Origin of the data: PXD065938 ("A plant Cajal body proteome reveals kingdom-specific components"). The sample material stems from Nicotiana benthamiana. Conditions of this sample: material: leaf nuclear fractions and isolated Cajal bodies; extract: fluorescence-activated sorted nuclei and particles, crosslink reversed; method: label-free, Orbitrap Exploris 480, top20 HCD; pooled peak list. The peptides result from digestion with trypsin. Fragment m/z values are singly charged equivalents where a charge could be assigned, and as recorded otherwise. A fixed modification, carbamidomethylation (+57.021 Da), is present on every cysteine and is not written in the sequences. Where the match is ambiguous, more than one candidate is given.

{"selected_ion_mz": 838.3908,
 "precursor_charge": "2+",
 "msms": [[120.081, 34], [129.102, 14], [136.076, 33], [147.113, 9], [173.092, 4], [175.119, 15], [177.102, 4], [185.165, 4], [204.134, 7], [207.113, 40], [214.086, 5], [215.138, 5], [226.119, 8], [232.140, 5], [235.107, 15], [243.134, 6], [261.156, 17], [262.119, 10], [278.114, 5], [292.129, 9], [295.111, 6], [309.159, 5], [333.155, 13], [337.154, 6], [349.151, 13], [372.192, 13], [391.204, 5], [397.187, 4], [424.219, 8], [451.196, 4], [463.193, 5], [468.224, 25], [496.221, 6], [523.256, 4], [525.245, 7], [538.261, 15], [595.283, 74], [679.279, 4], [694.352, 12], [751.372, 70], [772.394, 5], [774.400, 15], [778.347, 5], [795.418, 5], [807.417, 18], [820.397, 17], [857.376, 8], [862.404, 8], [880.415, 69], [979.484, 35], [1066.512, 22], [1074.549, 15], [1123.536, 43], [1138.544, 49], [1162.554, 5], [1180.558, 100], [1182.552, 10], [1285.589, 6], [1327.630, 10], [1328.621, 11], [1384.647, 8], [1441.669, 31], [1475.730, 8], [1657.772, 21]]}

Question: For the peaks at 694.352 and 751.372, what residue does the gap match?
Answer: Spacing 57.020 -> glycine (G), residue mass 57.021.

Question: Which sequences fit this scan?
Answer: AYGGFGGSVEGVGGGYGGK
Assignment confidence: secure, 99%

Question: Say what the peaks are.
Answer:
  147.113 y1
  204.134 y2
  261.156 y3
  424.219 y4
  538.261 y6
  595.283 y7
  694.352 y8
  751.372 y9
  880.415 y10
  979.484 y11
  1066.512 y12
  1123.536 y13
  1180.558 y14
  1327.630 y15
  1384.647 y16
  1441.669 y17
  235.107 b2
  292.129 b3
  349.151 b4
  496.221 b5
  129.102 y1-H2O
  862.404 y10-H2O
  525.245 y12-NH3^2
  1162.554 y14-H2O
  679.279 b8-H2O
  778.347 b9-H2O
  207.113 a2
  468.224 a5
  262.119 int GGF
  278.114 int YGG
  120.081 Imm-F
  136.076 Imm-Y